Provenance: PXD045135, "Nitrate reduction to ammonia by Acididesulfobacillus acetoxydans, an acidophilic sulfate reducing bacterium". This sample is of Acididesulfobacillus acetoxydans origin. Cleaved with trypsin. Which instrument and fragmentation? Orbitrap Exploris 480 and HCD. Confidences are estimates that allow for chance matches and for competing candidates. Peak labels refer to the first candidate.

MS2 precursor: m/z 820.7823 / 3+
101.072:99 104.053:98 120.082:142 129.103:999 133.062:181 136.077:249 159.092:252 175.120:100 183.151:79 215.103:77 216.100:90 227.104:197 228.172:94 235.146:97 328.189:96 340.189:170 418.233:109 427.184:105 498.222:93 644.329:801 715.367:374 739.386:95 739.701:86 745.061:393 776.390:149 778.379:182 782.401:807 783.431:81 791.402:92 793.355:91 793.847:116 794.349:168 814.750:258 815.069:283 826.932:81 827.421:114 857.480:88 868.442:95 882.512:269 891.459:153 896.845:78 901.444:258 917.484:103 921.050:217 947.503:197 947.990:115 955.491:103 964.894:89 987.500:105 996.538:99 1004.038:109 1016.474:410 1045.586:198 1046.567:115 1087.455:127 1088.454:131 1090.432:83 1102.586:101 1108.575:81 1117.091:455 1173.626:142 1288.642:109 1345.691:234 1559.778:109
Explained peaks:
739.39,y7
868.44,y8 +E
996.54,y9 +K
791.40,y15^2
826.93,y16^2 +A
947.50,y18^2 +LQ
1004.04,y19^2 +I
1117.09,y21^2 +PE
745.06,y21^3
228.17,b2 +KV
782.40,y15-H2O^2
1108.58,y21-NH3^2
1046.57,b20-NH3^2
340.19,internal-PEI
101.07,imm. Q
104.05,imm. M
136.08,imm. Y
Sequence: KVPEILQAGTAQEVKEKMGALGY (90%)
Modifications: none | Elemental formula: C109H182N28O34S | Explained intensity: 28% | Source protein: Phosphoenolpyruvate-protein phosphotransferase (DEACI_0757, A0A8S0XV93)
Probable second peptide in the scan: VDLVAREVYGADGVDWAPEAEAK, 3+, precursor 820.74. Ions: b2 215.10, b3 328.19, y4 418.23, y6 644.33, y7 715.37, b8 882.51, y8 901.44, y9 1016.47, b13 1345.69, b15 1559.78